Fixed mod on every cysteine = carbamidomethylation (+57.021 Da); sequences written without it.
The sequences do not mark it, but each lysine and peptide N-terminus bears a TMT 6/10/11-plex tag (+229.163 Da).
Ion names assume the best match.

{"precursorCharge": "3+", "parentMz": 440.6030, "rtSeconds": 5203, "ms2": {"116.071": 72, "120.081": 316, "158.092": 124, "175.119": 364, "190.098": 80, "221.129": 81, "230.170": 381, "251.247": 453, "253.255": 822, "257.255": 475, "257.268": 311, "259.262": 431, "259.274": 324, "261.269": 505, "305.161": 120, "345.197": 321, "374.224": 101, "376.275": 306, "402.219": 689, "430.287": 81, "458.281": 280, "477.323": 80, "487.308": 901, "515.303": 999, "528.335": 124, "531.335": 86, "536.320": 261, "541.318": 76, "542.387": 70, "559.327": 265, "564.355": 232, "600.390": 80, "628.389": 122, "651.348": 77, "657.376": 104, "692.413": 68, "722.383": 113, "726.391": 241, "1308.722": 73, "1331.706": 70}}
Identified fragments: 230.170 (tag ion), 345.197 (b1), 374.224 (a2), 376.275 (y1), 402.219 (b2), 477.323 (y2), 487.308 (a3), 515.303 (b3), 564.355 (y3), 600.390 (a4), 628.389 (b4), 692.413 (y4)
Candidate sequences:
#1 DGLIQSTK | 0.99
Modified residues: only the fixed ones | Elemental formula: C52[13C]8H104N12[15N]2O18 | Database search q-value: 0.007 | Source protein: Uncharacterized protein (MGAL_10B015329, A0A8B6FEK6) | Location: 104-111 | Organism: Mytilus galloprovincialis | Neutral mass: 1318.787 Da | Residues whose order the peaks leave open: none

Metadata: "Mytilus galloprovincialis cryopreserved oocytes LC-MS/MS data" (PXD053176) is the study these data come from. Material from Mytilus galloprovincialis was analysed. Recorded for this sample: material: oocytes; multiplexed conditions: seawater control, DMSO 1.5 M, ethylene glycol 1.5 M, each cryoprotectant with flash freezing or monitored slow freezing; fraction: 4. The digestion used trypsin. The mass spectrometer was LTQ Orbitrap Elite.